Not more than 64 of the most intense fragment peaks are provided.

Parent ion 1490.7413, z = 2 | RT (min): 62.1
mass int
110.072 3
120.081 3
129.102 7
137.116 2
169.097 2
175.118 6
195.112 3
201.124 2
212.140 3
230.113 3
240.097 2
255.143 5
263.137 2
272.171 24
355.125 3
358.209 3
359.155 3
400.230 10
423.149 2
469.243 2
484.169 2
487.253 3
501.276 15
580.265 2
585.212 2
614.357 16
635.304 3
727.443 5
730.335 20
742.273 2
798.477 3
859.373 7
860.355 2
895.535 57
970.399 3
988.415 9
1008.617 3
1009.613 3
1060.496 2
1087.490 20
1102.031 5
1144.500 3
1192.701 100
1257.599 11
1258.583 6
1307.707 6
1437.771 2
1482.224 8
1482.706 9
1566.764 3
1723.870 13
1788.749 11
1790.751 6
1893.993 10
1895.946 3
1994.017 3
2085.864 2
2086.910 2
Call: KTQEQDEEVGLGTEEDPSLPALLTQPR, 99%
Modifications: none
Molecular formula: C126H206N34O49
Calculated mass: 2979.4673 Da
Explained intensity: 82%
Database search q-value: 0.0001
Precursor neutral mass: 2979.468 Da
Ions assigned: 1192.70 y11, 895.54 y8, 272.17 y2, 730.34 b6, 1087.49 b9, 614.36 y5, 501.28 y4, 1723.87 y16, 1788.75 b16, 1257.60 b11, 400.23 y3, 1893.99 y18, 988.42 b8, 1482.22 p-NH3++, 859.37 b7, 175.12 y1, 1307.71 y12, 727.44 y6, 255.14 y2-NH3, 1009.61 y9 isotope, 970.40 b8-H2O, 230.11 TQ internal, 358.21 b3, 1144.50 b10, 798.48 y7, 212.14 b2-H2O, 1008.62 y9, 359.16 TQE internal, 487.25 b4, 469.24 b4-H2O, 201.12 SL internal, 169.10 PA internal

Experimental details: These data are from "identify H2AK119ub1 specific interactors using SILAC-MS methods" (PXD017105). The material is from Homo sapiens. Recorded for this sample: strain: HEK293T; material: nuclear extract pull-down; extract: mononucleosome pull-down, in-gel digest; bait: H2AK119ub1 mononucleosome and unmodified H2A mononucleosome mixed. The proteins underwent trypsin digestion. Setup: Q Exactive, HCD.